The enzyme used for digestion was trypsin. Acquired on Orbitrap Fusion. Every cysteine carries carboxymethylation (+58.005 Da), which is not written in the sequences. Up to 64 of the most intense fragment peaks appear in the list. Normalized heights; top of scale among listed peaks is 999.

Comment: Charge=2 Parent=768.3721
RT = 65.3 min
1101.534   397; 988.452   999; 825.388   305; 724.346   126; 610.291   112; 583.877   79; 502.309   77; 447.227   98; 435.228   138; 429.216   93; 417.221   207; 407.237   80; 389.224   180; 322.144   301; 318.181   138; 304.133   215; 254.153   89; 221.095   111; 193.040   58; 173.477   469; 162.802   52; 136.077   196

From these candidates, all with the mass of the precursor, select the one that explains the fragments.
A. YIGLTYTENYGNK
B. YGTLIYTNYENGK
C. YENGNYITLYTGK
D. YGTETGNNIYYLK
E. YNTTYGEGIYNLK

YGTLIYTNYENGK (B).

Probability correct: 0.99
Fragment assignments: Y immonium at 136.077, b2 at 221.095, b3-H2O at 304.133, y3 at 318.181, b3 at 322.144, a4 at 407.237, b4-H2O at 417.221, y4-H2O at 429.216, b4 at 435.228, y4 at 447.227, y5 at 610.291, y7 at 825.388, y8 at 988.452, y9 at 1101.534